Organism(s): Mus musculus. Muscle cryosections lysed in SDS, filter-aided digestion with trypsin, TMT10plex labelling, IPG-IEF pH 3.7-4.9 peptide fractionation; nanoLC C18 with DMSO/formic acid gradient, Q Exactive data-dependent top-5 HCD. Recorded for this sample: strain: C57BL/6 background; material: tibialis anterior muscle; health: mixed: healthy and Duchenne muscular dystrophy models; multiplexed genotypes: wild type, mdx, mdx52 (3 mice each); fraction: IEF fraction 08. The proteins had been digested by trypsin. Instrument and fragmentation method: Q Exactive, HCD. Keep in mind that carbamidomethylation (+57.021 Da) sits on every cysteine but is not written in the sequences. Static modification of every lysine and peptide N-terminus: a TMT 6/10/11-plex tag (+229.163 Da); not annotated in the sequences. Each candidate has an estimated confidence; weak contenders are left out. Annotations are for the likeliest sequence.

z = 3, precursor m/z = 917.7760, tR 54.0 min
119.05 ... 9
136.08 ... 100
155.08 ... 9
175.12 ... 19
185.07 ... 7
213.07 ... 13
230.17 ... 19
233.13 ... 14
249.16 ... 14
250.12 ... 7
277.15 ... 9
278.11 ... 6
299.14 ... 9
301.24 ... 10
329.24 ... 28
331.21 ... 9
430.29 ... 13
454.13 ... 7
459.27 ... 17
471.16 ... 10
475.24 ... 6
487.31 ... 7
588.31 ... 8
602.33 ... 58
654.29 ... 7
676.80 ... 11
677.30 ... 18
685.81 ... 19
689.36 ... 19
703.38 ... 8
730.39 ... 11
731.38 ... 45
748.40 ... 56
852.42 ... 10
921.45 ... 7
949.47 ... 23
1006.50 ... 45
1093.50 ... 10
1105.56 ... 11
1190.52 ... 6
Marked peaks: 136.08 imm(Y); 602.33 b4; 731.38 b5; 1006.50 y9; 329.24 b1; 949.47 y8; 175.12 y1; 230.17 tag ion; 689.36 y6; 459.27 y4; 249.16 internal YL-CO; 430.29 b2; 1105.56 y10; 301.24 a1; 852.42 y7; 1093.50 b8; 331.21 y3; 155.08 internal GP; 277.15 internal YL; 588.31 y5; 703.38 a5; 921.45 b6; 487.31 b3; 250.12 internal NY-CO; 475.24 y8^2; 1190.52 b9-NH3; 278.11 internal NY
Proposed peptides:
1) VTGDEW(kyn)GDNYYLVGPYTEQGVR (90%)
Calculated mass: 2750.3027 Da; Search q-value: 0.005; Protein: Glycogen [starch] synthase, muscle (Gys1, Q9Z1E4); Protein's organism: Mus musculus